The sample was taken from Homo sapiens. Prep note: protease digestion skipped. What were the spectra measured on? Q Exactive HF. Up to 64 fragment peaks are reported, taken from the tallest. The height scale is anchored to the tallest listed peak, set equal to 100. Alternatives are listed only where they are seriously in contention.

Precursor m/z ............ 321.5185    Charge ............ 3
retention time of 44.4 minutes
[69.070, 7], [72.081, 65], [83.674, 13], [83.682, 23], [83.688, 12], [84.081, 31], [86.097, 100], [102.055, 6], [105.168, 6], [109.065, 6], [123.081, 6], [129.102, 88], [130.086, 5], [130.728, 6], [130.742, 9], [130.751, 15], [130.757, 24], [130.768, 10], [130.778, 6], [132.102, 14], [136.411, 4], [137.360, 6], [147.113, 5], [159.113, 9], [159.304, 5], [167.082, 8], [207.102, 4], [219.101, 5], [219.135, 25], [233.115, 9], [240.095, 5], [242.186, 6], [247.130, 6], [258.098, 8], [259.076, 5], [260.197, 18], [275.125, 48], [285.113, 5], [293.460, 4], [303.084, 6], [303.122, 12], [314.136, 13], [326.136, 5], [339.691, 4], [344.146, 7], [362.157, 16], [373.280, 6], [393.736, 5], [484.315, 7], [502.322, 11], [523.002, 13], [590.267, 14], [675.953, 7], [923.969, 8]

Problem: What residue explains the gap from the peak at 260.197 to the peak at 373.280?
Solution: The peaks are 113.083 apart, matching leucine or isoleucine (L/I) with residue mass 113.084.

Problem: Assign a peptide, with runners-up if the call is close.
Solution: HHSVEIKI
Match probability: 99%

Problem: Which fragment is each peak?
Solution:
72.081  Imm-V
84.081  Imm-K-NH3
86.097  Imm-L/I
102.055  Imm-E
132.102  y1
242.186  y2-H2O
247.130  a2
260.197  y2
275.125  b2
344.146  b3-H2O
362.157  b3
373.280  y3
484.315  y4-H2O
502.322  y4
590.267  b5

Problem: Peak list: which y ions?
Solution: y1, y2, y3 and y4.

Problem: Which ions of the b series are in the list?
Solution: b2, b3 and b5.

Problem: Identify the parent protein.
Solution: Scaffold attachment factor B2 (SAFB2, Q14151), residues 511 to 518.